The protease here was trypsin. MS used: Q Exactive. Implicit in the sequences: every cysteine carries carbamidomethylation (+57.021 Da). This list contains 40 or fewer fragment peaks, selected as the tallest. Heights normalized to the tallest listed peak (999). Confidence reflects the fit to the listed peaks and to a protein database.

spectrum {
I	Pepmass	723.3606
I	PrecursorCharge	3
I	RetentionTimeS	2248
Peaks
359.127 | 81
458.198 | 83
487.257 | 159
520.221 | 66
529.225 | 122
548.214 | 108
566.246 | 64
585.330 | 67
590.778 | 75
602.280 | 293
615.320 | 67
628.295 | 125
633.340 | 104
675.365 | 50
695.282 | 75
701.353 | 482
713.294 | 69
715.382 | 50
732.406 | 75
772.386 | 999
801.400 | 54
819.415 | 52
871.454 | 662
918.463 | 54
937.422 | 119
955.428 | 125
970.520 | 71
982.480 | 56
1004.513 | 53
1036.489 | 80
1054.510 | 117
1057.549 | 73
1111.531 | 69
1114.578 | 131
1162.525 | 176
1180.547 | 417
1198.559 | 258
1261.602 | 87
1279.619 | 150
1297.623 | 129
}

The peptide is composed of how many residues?
The peptide is 19 residues long.

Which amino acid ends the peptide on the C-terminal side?
Lysine, K.

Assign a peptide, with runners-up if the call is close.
{"ESYWFKNVGSVVAVDQDPK": "almost certain"}

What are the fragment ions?
m/z 487.257: y4
m/z 548.214: b4-H2O
m/z 590.778: b10-H2O 2+
m/z 602.280: y5
m/z 695.282: b5-H2O
m/z 701.353: y6
m/z 713.294: b5
m/z 772.386: y7
m/z 871.454: y8
m/z 937.422: b7-H2O
m/z 955.428: b7
m/z 970.520: y9
m/z 1036.489: b8-H2O
m/z 1054.510: b8
m/z 1057.549: y10
m/z 1111.531: b9
m/z 1114.578: y11
m/z 1180.547: b10-H2O
m/z 1198.559: b10
m/z 1279.619: b11-H2O
m/z 1297.623: b11

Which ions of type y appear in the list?
y4, y5, y6, y7, y8, y9, y10 and y11.

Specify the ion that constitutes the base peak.
m/z 772.386 represents y7, namely the last 7 residues (AVDQDPK), charge 1+.